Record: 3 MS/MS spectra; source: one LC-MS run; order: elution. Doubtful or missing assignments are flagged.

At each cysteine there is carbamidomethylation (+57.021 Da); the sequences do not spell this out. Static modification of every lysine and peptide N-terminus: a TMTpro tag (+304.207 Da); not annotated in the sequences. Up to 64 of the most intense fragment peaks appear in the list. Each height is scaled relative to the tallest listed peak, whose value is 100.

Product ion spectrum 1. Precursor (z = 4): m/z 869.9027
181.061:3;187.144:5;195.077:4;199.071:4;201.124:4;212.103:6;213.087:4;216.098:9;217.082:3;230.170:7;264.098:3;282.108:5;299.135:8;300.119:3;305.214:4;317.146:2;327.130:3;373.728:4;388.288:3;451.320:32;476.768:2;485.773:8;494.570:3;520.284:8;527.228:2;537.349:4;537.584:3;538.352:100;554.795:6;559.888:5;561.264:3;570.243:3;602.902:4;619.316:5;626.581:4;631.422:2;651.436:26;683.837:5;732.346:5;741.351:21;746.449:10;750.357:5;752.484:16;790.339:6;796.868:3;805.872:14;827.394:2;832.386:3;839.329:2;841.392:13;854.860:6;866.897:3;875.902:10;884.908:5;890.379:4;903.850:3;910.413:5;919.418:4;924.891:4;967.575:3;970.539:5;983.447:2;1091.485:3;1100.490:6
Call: none found

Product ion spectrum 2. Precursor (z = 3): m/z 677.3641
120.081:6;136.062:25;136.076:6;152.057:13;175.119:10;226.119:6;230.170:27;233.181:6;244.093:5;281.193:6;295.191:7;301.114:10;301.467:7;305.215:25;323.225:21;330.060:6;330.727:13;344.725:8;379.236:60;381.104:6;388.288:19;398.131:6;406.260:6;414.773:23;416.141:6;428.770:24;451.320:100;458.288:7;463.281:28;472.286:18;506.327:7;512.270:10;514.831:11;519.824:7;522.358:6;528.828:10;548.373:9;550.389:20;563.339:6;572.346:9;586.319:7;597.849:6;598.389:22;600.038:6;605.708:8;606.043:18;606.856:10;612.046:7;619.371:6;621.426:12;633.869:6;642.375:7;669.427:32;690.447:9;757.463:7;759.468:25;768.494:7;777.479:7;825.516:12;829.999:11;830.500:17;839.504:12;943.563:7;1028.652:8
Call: not identified

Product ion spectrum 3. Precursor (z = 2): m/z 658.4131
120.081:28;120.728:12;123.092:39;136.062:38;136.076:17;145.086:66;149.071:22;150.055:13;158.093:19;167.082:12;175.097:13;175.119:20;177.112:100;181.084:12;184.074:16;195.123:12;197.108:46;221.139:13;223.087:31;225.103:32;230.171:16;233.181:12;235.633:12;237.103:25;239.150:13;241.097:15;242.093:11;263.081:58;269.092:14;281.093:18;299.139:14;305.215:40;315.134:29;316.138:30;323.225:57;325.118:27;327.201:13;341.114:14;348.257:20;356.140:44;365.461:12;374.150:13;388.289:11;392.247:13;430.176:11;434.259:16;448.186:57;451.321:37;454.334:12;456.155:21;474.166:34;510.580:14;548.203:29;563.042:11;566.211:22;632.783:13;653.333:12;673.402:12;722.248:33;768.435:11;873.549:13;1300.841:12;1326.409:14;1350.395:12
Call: no confident match

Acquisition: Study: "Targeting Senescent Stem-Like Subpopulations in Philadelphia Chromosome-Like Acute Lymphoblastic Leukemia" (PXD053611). Taxonomy: Mus musculus. Cells were lysed, digested, desalted and labelled with TMT16, then pooled. The pool was separated by high-pH HPLC into 40 fractions concatenated to 20. Phosphopeptides were enriched with TiO2 and analysed on a Q Exactive HF. Experimental condition: run type: fraction series; material: leukemia cells from xenograft; health: CRLF2-rearranged Ph-like B-cell acute lymphoblastic leukemia; treatment: ruxolitinib in vivo; extract: TiO2 phosphopeptide enrichment; mixed channels: ruxolitinib 0, 3, 7, 28, 56 days in two xenograft models; fraction: 10. The peptides result from digestion with trypsin. Spectra were recorded on Q Exactive HF using HCD fragmentation.